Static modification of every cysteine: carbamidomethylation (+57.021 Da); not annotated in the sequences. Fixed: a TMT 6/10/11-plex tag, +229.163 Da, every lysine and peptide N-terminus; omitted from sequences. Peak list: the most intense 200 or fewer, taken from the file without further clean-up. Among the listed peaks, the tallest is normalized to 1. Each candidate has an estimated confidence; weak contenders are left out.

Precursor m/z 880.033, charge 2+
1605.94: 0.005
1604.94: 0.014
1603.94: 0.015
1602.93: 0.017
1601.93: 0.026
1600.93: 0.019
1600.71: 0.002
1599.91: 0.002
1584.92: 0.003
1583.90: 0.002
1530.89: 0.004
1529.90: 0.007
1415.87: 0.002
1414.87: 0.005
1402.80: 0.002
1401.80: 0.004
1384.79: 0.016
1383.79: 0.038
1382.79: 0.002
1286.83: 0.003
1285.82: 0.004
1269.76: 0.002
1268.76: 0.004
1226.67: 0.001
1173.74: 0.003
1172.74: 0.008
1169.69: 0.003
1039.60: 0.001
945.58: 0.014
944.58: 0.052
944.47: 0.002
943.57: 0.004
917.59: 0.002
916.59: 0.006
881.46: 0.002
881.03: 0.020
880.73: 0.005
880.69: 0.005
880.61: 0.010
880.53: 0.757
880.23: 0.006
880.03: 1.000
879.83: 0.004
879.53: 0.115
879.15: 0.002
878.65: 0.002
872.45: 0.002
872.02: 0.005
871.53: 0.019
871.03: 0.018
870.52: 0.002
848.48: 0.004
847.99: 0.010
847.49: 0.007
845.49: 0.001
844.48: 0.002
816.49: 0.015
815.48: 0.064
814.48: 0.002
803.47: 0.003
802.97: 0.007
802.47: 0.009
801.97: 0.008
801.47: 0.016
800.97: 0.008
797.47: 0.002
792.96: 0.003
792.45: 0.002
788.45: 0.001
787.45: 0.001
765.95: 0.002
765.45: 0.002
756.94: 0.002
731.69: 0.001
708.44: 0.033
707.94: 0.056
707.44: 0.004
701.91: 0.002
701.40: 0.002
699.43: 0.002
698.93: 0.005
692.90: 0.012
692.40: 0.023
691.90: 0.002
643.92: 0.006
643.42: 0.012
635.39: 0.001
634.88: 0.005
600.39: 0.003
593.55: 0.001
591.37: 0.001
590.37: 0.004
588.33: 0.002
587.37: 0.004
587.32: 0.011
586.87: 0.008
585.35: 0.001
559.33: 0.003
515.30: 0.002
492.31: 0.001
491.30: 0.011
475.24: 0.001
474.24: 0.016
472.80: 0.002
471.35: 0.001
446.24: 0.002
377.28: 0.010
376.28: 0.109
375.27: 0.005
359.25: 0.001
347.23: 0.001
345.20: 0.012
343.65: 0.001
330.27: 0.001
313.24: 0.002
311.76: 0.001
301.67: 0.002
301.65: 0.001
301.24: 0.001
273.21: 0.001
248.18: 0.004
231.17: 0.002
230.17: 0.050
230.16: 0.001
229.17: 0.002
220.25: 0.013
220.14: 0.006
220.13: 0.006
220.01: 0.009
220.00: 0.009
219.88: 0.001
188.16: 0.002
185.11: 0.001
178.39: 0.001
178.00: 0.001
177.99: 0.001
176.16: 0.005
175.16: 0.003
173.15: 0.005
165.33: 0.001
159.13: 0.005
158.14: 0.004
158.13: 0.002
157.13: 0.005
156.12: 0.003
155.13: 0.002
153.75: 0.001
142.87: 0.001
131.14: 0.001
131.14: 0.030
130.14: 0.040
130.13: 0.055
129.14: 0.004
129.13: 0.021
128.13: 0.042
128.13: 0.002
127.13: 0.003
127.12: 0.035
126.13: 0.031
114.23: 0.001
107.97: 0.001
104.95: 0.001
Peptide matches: {"DEIKPQVDK": "99%"}
Chemical formula: C70[13C]12H138N15[15N]3O23; Calculated mass: 1758.0496 Da; Cleavages seen: 7 of 8; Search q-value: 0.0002; Protein match: Adenosylhomocysteinase (ahcY, A0A6P1ZNC1); Location: 366-374; Taxon: Oceanidesulfovibrio marinus; Order taken from the database: P5-Q6
Explained peaks: 880.03 is p 2+, 880.53 is p 2+ 13C, 376.28 is y1, 815.48 is y5, 707.94 is y8 2+, 130.13 is tag reporter, 944.58 is b4, 230.17 is tag ion, 128.13 is tag reporter, 130.14 is tag reporter, 1383.79 is b8, 127.12 is tag reporter, 708.44 is y8 2+ 13C, 126.13 is tag reporter, 131.14 is tag reporter, 692.40 is b8 2+, 129.13 is tag reporter, 871.53 is p-H2O 2+ 13C, 871.03 is p-H2O 2+, 1384.79 is b8 13C, 474.24 is b2, 816.49 is y5 13C, 945.58 is b4 13C, 643.42 is y7 2+, 345.20 is b1, 692.90 is b8 2+ 13C, 491.30 is y2, 587.32 is b3, 377.28 is y1 13C, 586.87 is y6 2+, 1172.74 is y6, 643.92 is y7 2+ 13C, 916.59 is a4, 872.02 is p-H2O 2+ 13C2, 698.93 is y8-H2O 2+, 634.88 is b7 2+, 1414.87 is y8, 590.37 is y3, 1268.76 is b7, 1285.82 is y7, 587.37 is y6 2+ 13C, 129.14 is tag reporter, 127.13 is tag reporter, 1169.69 is b6, 1286.83 is y7 13C, 1173.74 is y6 13C, 600.39 is int. EIK, 559.33 is a3, 588.33 is b3 13C, 797.47 is y5-H2O, 128.13 is tag reporter, 231.17 is tag ion 13C, 1269.76 is b7 13C, 1415.87 is y8 13C, 446.24 is a2, 917.59 is a4 13C, 472.80 is b4 2+, 699.43 is y8-H2O 2+ 13C, 701.40 is y4-NH3, 475.24 is b2 13C, 471.35 is int. IK, 585.35 is b6 2+, 635.39 is b7 2+ 13C, 492.31 is y2 13C, 591.37 is y3 13C, 359.25 is y1-NH3, 131.14 is tag reporter

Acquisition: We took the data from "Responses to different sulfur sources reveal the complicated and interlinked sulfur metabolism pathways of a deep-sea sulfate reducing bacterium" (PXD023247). The biological source of the sample is Oceanidesulfovibrio marinus. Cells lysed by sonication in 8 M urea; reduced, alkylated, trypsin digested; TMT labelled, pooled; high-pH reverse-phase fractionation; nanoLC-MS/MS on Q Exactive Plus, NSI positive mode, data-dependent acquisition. Sample details: run type: fraction series; strain: CS1; material: cells. The digestion used trypsin. Acquisition: HCD on Q Exactive Plus.